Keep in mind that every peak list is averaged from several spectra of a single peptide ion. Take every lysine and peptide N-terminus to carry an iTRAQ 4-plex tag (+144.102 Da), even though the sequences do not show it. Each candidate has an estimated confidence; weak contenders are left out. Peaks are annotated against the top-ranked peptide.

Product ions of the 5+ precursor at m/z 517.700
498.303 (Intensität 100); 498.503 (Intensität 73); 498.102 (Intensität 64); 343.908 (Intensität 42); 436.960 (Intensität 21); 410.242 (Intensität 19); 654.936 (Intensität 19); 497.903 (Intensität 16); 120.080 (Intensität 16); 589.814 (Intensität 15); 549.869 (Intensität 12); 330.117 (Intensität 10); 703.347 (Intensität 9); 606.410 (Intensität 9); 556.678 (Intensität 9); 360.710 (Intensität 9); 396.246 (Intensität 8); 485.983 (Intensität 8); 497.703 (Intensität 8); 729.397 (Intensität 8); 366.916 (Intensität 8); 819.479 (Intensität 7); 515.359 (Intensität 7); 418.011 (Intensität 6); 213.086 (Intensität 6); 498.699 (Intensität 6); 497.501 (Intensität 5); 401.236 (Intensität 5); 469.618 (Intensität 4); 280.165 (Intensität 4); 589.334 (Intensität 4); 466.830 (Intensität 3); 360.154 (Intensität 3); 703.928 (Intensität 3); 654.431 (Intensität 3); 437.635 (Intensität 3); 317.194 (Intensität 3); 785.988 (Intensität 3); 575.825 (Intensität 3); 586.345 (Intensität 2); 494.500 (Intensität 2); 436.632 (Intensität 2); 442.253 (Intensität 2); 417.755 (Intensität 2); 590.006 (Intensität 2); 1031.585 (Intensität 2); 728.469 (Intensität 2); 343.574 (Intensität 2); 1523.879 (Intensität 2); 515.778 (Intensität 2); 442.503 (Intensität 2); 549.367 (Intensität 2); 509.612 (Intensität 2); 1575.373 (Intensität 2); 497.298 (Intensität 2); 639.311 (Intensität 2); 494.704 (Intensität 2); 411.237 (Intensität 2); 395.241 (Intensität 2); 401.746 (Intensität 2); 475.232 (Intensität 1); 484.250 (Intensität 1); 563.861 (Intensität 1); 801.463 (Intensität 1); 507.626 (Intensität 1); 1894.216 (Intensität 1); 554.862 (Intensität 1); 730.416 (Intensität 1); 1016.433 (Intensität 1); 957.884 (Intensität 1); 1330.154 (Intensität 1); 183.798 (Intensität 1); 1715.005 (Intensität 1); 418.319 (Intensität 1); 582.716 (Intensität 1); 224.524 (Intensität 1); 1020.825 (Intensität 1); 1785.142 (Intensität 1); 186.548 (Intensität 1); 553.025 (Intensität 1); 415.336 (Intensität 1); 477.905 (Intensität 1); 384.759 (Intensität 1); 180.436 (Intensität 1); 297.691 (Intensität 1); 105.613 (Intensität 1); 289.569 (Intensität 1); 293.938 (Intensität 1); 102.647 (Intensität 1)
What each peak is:
immonium F	120.080
int. PD	213.086
b_3++	317.194
y_5+++	343.908
int. PDF	360.154
b_4++	360.710
b_5-H2O++	401.236
b_5++	410.242
y_4++	466.830
y_8+++	469.618
precursor-H3PO4^5	498.102
precursor-H3PO4^5 isotope	498.303
precursor-H3PO4^5 2nd isotope	498.503
precursor-H3PO4^5 3rd isotope	498.699
y_5++	515.359
y_6-H3PO4++	549.869
y_11+++	589.334
b_8++	589.814
y_7-H3PO4++	606.410
y_8-H3PO4++	654.936
y_8++	703.928
y_9-H3PO4++	728.469
b_11-H3PO4++	729.397
y_10-H3PO4++	785.988
b_5-H2O	801.463
b_5	819.479
Proposed peptide: SKESVPDFPLS[Phospho]PPKKK
Chance of being right: 99%
Mods: phosphorylation on S11
Calculated monoisotopic mass: 2583.4646 Da
Matched intensity: 70%
Cleavages seen: 6 of 15
Residues whose order the peaks leave open: S1-E3, P6-F8, P9-S11, P13-K16

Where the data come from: organism=Mus musculus. Fragmentation type: HCD.